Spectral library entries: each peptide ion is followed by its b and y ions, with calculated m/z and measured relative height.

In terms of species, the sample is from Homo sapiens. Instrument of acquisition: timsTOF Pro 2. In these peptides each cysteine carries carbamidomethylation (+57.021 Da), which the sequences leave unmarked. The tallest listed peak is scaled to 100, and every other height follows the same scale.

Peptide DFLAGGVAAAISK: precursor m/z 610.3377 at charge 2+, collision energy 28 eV
234.145 (26) = y2
263.103 (34) = b2
347.229 (16) = y3
376.187 (58) = b3
418.266 (28) = y4
447.224 (27) = b4
489.303 (29) = y5
504.245 (52) = b5
560.340 (43) = y6
561.267 (15) = b6
659.409 (18) = y7
660.335 (29) = b7
716.430 (21) = y8
773.452 (70) = y9
802.409 (7) = b9
844.489 (100) = y10
873.446 (14) = b10
957.573 (35) = y11

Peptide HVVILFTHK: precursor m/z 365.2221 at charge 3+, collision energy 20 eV
237.135 (33) = b2
266.648 (40) = y4++
284.172 (100) = y2
336.203 (38) = b3
385.219 (32) = y3
449.287 (66) = b4
532.288 (96) = y4
562.371 (57) = b5
645.372 (31) = y5
709.440 (21) = b6
758.456 (12) = y6
810.487 (23) = b7

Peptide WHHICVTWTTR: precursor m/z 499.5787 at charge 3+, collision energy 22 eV
324.146 (73) = b2
367.663 (81) = b5++
377.214 (63) = y3
382.208 (78) = y6++
417.197 (90) = b6++
467.721 (92) = b7++
518.766 (92) = y8++
563.294 (85) = y4
574.288 (62) = b4
655.825 (100) = y10++
664.341 (62) = y5
734.319 (39) = b5
763.410 (70) = y6
833.388 (26) = b6
923.440 (54) = y7
934.435 (43) = b7
1036.524 (46) = y8

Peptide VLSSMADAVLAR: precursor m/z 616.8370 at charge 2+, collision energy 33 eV
300.192 (30) = b3
359.240 (12) = y3
458.309 (43) = y4
529.346 (25) = y5
644.373 (35) = y6
715.410 (100) = y7
775.365 (37) = b8
846.450 (35) = y8
933.482 (96) = y9
1020.514 (45) = y10
1133.598 (19) = y11

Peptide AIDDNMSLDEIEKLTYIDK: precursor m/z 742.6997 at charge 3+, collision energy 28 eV
415.182 (70) = b4
639.335 (45) = y5
660.266 (49) = b6
740.401 (24) = y12++
747.298 (4) = b7
752.419 (22) = y6
783.917 (45) = y13++
849.437 (61) = y14++
906.458 (41) = y15++
963.972 (58) = y16++
1021.485 (100) = y17++
1078.027 (49) = y18++

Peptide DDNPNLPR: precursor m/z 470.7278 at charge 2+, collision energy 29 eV
231.061 (40) = b2
272.172 (44) = y2
345.104 (8) = b3
385.256 (35) = y3
499.299 (72) = y4
556.200 (24) = b5
596.352 (100) = y5
669.284 (24) = b6
710.394 (31) = y6
825.421 (17) = y7

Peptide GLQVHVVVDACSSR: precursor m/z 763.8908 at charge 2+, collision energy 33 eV
299.171 (93) = b3
535.299 (87) = b5
580.251 (100) = y5
634.367 (71) = b6
695.278 (53) = y6
794.346 (77) = y7
832.504 (50) = b8
893.415 (64) = y8
992.483 (60) = y9
1129.542 (27) = y10
1228.610 (48) = y11

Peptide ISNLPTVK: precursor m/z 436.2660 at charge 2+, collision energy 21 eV
315.166 (19) = b3
347.229 (26) = y3
428.250 (13) = b4
444.282 (46) = y4
525.303 (13) = b5
557.366 (6) = y5
626.351 (7) = b6
671.409 (66) = y6
758.441 (100) = y7

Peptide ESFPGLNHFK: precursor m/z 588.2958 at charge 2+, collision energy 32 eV
217.082 (34) = b2
294.181 (47) = y2
364.150 (20) = b3
545.283 (38) = y4
631.309 (26) = b6
658.367 (26) = y5
715.389 (30) = y6
812.441 (100) = y7
959.510 (25) = y8

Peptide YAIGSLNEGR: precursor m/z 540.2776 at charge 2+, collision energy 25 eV
235.108 (22) = b2
348.192 (19) = b3
361.183 (24) = y3
405.213 (21) = b4
475.226 (23) = y4
492.245 (19) = b5
588.310 (31) = y5
675.342 (16) = y6
732.363 (100) = y7
845.448 (51) = y8
848.415 (9) = b8
916.485 (23) = y9

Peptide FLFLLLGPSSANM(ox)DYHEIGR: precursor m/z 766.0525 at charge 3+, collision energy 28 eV
261.160 (11) = b2
408.228 (15) = b3
474.267 (25) = y4
521.312 (17) = b4
611.326 (10) = y5
634.396 (61) = b5
654.786 (17) = y11++
746.828 (28) = y13++
747.480 (14) = b6
775.339 (100) = y14++
804.502 (18) = b7
831.881 (35) = y15++
888.423 (4) = y16++
889.416 (4) = y7
944.965 (15) = y17++
1018.499 (18) = y18++

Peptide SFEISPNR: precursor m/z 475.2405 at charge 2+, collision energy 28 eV
386.215 (41) = y3
473.247 (37) = y4
564.266 (21) = b5
586.331 (40) = y5
715.373 (100) = y6

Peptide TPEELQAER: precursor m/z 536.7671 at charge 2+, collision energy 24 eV
199.108 (42) = b2
304.162 (30) = y2
328.150 (31) = b3
375.199 (49) = y3
457.193 (39) = b4
503.257 (66) = y4
570.277 (38) = b5
616.341 (49) = y5
698.336 (27) = b6
745.384 (92) = y6
769.373 (33) = b7
874.427 (100) = y7
898.415 (27) = b8
971.479 (22) = y8

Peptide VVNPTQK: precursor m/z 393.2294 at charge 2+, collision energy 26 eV
275.171 (100) = y2
376.219 (40) = y3
473.272 (68) = y4
587.315 (94) = y5
686.383 (18) = y6